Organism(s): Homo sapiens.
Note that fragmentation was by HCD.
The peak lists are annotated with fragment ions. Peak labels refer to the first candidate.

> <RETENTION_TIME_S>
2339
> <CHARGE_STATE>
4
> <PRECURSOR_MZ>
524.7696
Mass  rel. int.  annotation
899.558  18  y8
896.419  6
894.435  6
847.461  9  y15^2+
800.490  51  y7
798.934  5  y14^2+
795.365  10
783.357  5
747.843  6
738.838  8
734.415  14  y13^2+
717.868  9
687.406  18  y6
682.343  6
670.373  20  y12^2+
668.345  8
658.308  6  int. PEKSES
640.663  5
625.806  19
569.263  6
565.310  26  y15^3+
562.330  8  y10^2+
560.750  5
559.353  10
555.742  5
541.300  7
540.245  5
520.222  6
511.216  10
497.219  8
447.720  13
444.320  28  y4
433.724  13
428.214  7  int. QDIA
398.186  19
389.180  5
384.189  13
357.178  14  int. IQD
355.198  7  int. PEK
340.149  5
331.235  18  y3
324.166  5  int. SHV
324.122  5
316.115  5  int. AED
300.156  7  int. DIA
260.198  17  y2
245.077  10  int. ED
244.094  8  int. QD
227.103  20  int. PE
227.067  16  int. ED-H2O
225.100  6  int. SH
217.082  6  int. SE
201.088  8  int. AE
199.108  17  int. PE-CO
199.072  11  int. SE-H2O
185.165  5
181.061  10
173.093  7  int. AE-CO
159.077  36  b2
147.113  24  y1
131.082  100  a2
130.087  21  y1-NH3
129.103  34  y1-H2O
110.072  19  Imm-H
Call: SAEDPEKSESHVIQDIALK
Estimated confidence: 99%
Modifications: none | Chemical formula: C89H146N24O34 | Theoretical neutral mass: 2095.0433 Da | Protein: DENN domain-containing protein 10 (DENND10, Q8TCE6) | Neutral mass: 2095.049 Da